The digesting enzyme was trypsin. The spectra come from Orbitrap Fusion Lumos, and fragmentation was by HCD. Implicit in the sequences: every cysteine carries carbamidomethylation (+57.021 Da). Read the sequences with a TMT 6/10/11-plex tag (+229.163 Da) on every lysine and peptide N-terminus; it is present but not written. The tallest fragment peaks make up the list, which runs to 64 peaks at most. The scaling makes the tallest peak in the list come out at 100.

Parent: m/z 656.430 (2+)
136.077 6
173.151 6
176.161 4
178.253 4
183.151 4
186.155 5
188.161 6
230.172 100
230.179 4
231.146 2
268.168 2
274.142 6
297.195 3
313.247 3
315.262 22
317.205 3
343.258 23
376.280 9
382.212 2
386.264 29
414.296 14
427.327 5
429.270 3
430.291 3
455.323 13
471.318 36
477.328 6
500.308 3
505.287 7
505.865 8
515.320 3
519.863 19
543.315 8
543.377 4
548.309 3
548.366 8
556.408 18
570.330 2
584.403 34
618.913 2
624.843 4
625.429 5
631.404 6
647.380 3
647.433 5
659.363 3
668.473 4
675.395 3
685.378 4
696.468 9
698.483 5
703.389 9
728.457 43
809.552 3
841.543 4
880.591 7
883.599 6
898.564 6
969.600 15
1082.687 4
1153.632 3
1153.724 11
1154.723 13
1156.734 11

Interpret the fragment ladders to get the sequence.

In neutral form, the 2+ precursor at m/z 656.430 has a mass of 1310.845 Da.

y ions in order from the C-terminus, measured from water plus a proton (19.018):
y? 274.142: +255.124 = a gap, left open
y? 631.404: +357.262 = K(+229.16)
y? 728.457: +97.053 = P
y? 841.543: +113.086 = L/I
y? 898.564: +57.021 = G
y? 969.600: +71.036 = A
Step from the last y ion to MH+: 342.25 = L/I with the terminal +229.16

b series read N-terminus first; origin at a proton (1.007):
b1 343.258: +342.251 = L/I with the terminal +229.16
b2 414.296: +71.038 = A
b3 471.318: +57.022 = G
b4 584.403: +113.085 = L/I

Putting the steps together: LAGLPK[255.124 Da]. This is not a full sequence. Mass does not tell L from I, so L stands for either.

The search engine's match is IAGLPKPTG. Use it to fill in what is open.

255.124: PTG, 255.122 by calculation
Its calculated mass is 1310.833 Da, and the precursor gives 1310.845.

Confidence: 99%
Fragment annotation:
ion	m/z
whole tag	230.172
internal GLP	268.168
y3	274.142
a1	315.262
b1	343.258
b2	414.296
b3	471.318
b6++	519.863
a4	556.408
b4	584.403
b8++	618.913
internal GLPK	625.429
y4	631.404
y5	728.457
y6	841.543
y7	898.564
y8	969.600